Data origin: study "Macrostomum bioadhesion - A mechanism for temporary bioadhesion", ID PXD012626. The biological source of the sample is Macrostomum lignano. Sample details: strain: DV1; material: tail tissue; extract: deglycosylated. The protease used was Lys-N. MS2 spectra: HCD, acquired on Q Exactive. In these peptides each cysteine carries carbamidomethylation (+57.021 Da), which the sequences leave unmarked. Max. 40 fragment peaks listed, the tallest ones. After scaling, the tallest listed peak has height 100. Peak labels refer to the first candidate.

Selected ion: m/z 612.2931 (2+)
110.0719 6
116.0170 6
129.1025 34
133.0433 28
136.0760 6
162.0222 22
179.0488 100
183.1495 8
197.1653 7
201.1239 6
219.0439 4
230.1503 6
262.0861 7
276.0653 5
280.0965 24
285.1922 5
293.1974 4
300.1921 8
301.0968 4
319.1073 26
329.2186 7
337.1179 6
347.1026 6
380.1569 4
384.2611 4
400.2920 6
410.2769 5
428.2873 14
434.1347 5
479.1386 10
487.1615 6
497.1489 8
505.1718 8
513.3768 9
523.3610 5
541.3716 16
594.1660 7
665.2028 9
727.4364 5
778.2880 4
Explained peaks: y(1) +C at 179.05, y(2) +T at 280.10, y(3) +G at 337.12, y(4) +C at 497.15, b(2) +KT at 230.15, b(3) +V at 329.22, b(4) +V at 428.29, b(5) +I at 541.37, b(7) +AD at 727.44, y(2)-H2O at 262.09, y(3)-H2O at 319.11, y(4)-H2O at 479.14, y(5)-H2O at 594.17, y(6)-H2O at 665.20, y(7)-H2O at 778.29, b(4)-H2O at 410.28, b(5)-H2O at 523.36, a(4) at 400.29, a(5) at 513.38, TV internal at 201.12, DC internal at 276.07, TVV internal at 300.19, ADC internal at 347.10, DCGT internal at 434.13, imm C(cam) at 133.04
Best match: KTVVIADCGTC, probability 0.99
Mods: only the fixed ones | Molecular formula: C49H86N14O18S2 | Intensity explained: 72% | Backbone bonds with an ion: 8 of 10 | Measured neutral mass: 1222.572 Da | Order taken from the database: K1-T2, A6-D7